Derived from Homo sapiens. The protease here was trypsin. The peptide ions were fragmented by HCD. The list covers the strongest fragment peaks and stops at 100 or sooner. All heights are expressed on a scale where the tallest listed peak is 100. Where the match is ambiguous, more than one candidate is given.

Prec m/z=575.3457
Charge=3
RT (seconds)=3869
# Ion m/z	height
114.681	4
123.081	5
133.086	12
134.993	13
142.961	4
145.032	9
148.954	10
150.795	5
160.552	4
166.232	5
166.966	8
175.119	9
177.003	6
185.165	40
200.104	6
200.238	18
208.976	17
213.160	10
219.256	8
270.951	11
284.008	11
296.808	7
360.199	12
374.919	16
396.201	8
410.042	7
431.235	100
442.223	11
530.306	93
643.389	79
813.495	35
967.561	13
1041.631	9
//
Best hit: VLSALQAVQGLLVAQGR with an M+1 precursor
Assignment confidence: probable, 90%
Mods: none
Share of listed intensity explained: 66%
Cleavages seen: 8 of 16
Protein: Angiotensinogen (AGT, P01019)
Fragment assignments: 431.24 y4; 530.31 y5; 643.39 y6; 185.17 a2; 813.50 y8; 967.56 b10; 360.20 y3; 213.16 b2; 175.12 y1; 200.10 int(QA)